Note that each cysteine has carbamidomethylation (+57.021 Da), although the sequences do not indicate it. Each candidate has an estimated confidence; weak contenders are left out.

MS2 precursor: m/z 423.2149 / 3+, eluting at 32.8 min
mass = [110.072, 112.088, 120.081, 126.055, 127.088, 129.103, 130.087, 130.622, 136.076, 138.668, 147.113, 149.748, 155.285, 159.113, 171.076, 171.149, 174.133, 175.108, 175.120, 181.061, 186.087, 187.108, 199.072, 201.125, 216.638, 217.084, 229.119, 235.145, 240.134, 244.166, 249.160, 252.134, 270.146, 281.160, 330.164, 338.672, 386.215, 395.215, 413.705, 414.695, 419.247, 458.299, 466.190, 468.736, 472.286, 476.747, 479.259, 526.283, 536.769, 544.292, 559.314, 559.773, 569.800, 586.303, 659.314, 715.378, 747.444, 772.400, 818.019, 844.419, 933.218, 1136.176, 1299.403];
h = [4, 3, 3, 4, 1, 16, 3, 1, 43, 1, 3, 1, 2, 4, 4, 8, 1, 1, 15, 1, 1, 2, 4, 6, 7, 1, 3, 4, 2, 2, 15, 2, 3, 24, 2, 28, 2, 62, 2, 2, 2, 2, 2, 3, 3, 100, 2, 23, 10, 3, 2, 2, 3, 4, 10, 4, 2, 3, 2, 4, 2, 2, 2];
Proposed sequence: ESVYIDETRR
Certainty: 99%
Modifications: none | Elemental formula: C53H86N16O20 | Precursor error: +1.9 ppm | Protein: Dual specificity calcium/calmodulin-dependent 3',5'-cyclic nucleotide phosphodiesterase 1C (PDE1C, Q14123) | Order not fixed by the main ion series: T8-R9
Identified fragments:
- imm R-17, 112.088
- imm Y, 136.076
- internal SV-28, 159.113
- y1, 175.120
- internal SV, 187.108
- b2-18, 199.072
- internal ID-28, 201.125
- y3^2+, 216.638
- b2, 217.084
- internal ID, 229.119
- y4^2+, 281.160
- y5-17^2+, 330.164
- y5^2+, 338.672
- y6^2+, 395.215
- y7^2+, 476.747
- y8^2+, 526.283
- y9^2+, 569.800
- y5-17, 659.314
- y6-17, 772.400

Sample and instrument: Sample source (organism): Homo sapiens. Ion dissociation was performed by HCD.